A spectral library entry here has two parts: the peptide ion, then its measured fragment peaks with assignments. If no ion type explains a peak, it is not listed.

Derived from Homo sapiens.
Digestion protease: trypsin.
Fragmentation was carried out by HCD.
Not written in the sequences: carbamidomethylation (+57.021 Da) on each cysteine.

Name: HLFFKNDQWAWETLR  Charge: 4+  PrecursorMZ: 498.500
101.071,7 "Imm-Q"
102.055,17 "Imm-E"
110.071,61 "Imm-H"
120.081,100 "Imm-F"
158.092,9 "y1-NH3+"
159.091,97 "Imm-W"
175.119,53 "y1+"
187.143,34 "internal TL-CO"
215.139,8 "internal TL"
223.155,32 "a2+"
233.164,9 "internal LF-CO"
251.150,37 "b2+"
261.159,6 "internal LF"
288.201,8 "y2+"
380.206,7 "b3-H2O+"
389.249,32 "y3+"
398.219,19 "b3+"
500.284,7 "y4-H2O+"
518.292,35 "y4+"
545.286,9 "b4+"
704.369,27 "y5+"
Certainty: probable